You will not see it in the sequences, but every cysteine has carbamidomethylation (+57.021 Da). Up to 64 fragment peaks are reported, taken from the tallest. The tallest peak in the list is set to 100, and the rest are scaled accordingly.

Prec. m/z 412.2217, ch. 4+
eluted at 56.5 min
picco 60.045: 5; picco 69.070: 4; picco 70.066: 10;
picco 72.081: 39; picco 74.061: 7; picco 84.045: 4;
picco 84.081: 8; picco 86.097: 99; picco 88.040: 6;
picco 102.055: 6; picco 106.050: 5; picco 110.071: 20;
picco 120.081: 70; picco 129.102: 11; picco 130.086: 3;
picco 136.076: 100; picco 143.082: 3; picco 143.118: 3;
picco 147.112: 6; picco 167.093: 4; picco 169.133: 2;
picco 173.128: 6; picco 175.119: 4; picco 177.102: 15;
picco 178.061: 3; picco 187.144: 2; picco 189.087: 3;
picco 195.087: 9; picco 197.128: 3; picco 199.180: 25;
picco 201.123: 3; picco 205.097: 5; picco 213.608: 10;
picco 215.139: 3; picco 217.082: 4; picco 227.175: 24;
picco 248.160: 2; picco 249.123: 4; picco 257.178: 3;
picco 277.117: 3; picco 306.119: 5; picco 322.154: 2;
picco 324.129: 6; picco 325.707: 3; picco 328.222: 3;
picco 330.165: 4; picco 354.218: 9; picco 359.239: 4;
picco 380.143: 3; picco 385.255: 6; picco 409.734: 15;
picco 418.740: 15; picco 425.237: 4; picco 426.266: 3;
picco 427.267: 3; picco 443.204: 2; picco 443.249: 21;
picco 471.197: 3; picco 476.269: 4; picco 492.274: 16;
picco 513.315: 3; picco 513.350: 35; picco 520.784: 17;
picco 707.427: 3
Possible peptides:
#1 ILTDYGFEGHPLRK (confidence 99%)
Molecular formula: C76H116N20O21 | Share of listed intensity explained: 84% | Bonds covered: 10 of 13 | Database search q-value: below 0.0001 | Species: Cryptococcus neoformans | Order not shown by the fragments: P11-R13
Interpreted peaks:
147.112  y1 +K
74.061  y1^2+
513.350  y4 +PLR
257.178  y4^2+
325.707  y5^2+ +H
707.427  y6 +G
354.218  y6^2+
418.740  y7^2+ +E
492.274  y8^2+ +F
520.784  y9^2+ +G
227.175  b2 +IL
328.222  b3 +T
443.249  b4 +D
129.102  y1-H2O
130.086  y1-NH3
409.734  y7-H2O^2+
425.237  b4-H2O
199.180  a2
167.093  int GH-CO
177.102  int GF-CO
187.144  int LT-CO
189.087  int TD-CO
195.087  int GH
197.128  int LT-H2O
205.097  int GF
215.139  int LT
217.082  int TD
249.123  int FE-CO
277.117  int FE
306.119  int EGH-H2O
324.129  int EGH
330.165  int LTD
380.143  int TDY
471.197  int FEGH
70.066  Imm-P
84.045  Imm-E-H2O
84.081  Imm-K-NH3
86.097  Imm-L/I
88.040  Imm-D
102.055  Imm-E
110.071  Imm-H
120.081  Imm-F
136.076  Imm-Y

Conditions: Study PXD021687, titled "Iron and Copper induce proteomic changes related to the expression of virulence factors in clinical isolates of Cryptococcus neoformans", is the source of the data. The specimen is from Cryptococcus neoformans VNI. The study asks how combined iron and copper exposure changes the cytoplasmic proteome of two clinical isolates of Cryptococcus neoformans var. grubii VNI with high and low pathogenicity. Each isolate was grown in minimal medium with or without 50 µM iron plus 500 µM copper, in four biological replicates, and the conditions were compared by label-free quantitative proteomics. Recorded for this sample: strain: clinical isolate 2807 (VNI); material: cytoplasmic protein extract of yeast cells; medium: minimal medium. Proteolysis: trypsin. Instrument | Q Exactive HF.